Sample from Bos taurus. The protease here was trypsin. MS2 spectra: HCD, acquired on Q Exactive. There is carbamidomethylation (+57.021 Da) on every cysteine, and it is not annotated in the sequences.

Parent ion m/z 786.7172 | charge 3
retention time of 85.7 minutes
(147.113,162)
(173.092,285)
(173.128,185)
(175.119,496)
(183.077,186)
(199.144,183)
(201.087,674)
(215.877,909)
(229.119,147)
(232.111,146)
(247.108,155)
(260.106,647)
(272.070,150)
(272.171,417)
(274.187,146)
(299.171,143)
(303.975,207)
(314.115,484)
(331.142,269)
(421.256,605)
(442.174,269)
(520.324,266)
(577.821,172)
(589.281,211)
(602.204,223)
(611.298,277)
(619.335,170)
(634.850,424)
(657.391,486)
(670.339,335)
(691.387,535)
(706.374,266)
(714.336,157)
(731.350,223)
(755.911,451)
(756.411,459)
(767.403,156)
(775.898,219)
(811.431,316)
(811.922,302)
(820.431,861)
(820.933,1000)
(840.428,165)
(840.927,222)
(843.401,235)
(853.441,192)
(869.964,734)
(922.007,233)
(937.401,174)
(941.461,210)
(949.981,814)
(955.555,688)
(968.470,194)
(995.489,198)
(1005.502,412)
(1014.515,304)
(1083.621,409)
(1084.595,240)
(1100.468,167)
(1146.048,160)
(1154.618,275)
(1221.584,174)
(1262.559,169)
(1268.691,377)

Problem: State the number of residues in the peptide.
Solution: Its length is 20 residues.

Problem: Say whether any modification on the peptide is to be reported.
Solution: No modifications to list.

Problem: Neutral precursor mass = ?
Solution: That works out to 2357.130 Da: (m/z − 1.00728) × 3.

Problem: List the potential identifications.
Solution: EAMQCVEELNAQGLQHVFVR
Confidence: confident

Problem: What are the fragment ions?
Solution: 175.119 = y1, 274.187 = y2, 421.256 = y3, 520.324 = y4, 657.391 = y5, 955.555 = y8, 1083.621 = y9, 577.821 = y10++, 1268.691 = y11, 634.850 = y11++, 691.387 = y12++, 755.911 = y13++, 820.431 = y14++, 869.964 = y15++, 949.981 = y16++, 201.087 = b2, 811.431 = y14-H2O++, 811.922 = y14-NH3++, 941.461 = y16-NH3++, 1005.502 = y17-NH3++, 183.077 = b2-H2O, 314.115 = b3-H2O, 442.174 = b4-H2O, 602.204 = b5-H2O, 173.092 = a2, 229.119 = internal-VE, 232.111 = internal-MQ-CO, 260.106 = internal-MQ, 299.171 = internal-LNA, 331.142 = internal-AMQ, 756.411 = y13++ isotope, 820.933 = y14++ isotope

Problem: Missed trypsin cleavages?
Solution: Count: 0.

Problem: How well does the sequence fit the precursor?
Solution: The theoretical m/z is 786.7158, which gives an error of +1.8 ppm.

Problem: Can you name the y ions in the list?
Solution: y1, y2, y3, y4, y5, y8, y9, y10, y11, y12, y13, y14, y15 and y16.

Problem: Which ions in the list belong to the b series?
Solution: b2.